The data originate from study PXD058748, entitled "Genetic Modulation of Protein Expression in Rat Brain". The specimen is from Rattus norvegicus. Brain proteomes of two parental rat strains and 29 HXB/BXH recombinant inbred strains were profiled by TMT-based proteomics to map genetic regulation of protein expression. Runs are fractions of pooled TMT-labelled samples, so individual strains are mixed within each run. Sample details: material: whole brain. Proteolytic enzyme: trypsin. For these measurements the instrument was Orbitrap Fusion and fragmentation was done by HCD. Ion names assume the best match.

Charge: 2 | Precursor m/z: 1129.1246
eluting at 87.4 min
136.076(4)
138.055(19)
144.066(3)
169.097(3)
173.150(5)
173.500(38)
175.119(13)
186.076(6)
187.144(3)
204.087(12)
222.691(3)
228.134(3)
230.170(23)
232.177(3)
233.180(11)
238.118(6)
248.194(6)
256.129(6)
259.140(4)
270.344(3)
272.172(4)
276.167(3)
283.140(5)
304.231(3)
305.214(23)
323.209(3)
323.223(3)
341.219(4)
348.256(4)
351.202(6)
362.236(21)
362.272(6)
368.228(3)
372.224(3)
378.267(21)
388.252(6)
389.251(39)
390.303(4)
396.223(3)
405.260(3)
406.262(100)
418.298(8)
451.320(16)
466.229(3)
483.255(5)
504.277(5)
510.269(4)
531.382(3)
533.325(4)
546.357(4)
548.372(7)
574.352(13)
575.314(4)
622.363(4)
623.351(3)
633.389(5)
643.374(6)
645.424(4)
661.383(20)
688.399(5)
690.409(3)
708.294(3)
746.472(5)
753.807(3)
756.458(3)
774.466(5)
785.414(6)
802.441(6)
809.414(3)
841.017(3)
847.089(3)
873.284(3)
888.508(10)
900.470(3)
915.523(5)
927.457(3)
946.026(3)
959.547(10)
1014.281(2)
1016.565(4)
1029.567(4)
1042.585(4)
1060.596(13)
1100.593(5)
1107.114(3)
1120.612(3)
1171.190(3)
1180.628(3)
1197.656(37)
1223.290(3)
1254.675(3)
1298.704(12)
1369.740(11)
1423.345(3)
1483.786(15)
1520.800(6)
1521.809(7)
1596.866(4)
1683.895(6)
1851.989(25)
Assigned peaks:
m/z 175.119: y(1) +R
m/z 276.167: y(2) +T
m/z 389.251: y(3) +L
m/z 504.277: y(4) +D
m/z 575.314: y(5) +A
m/z 688.399: y(6) +L
m/z 802.441: y(7) +N
m/z 915.523: y(8) +I
m/z 1029.567: y(9) +N
m/z 1197.656: y(11) +PA
m/z 1298.704: y(12) +T
m/z 1369.740: y(13) +A
m/z 1483.786: y(14) +N
m/z 1596.866: y(15) +I
m/z 1683.895: y(16) +S
m/z 1851.989: y(18) +PA
m/z 406.262: b(1) +[TMTpro]-T
m/z 574.352: b(3) +PA
m/z 661.383: b(4) +S
m/z 774.466: b(5) +I
m/z 888.508: b(6) +N
m/z 959.547: b(7) +A
m/z 1060.596: b(8) +T
m/z 259.140: y(2)-NH3
m/z 372.224: y(3)-NH3
m/z 785.414: y(7)-NH3
m/z 1180.628: y(11)-NH3
m/z 643.374: b(4)-H2O
m/z 756.458: b(5)-H2O
m/z 1042.585: b(8)-H2O
m/z 378.267: a(1)
m/z 546.357: a(3)
m/z 633.389: a(4)
m/z 746.472: a(5)
m/z 1120.612: precursor-NH3++
m/z 169.097: int(PA)
m/z 228.134: int(IN)
m/z 238.118: int(PAS-H2O)
m/z 256.129: int(PAS)
m/z 283.140: int(PAN)
m/z 341.219: int(INL)
m/z 396.223: int(PANI)
m/z 483.255: int(PASIN)
m/z 510.269: int(PANIN)
m/z 623.351: int(PANINL)
m/z 305.214: tag ion
Ranking:
* [TMTpro]-TPASINATPANINLADLTR (0.99)
Modified residues: a TMTpro tag on the N-terminus
Matched intensity: 61%
Bonds covered: 16 of 18
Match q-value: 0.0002
Protein match: SPT6 homolog, histone chaperone and transcription elongation factor (Supt6h, F1LR36)
Position in protein: 1532-1550
Order not shown by the fragments: P2-A3, P9-A10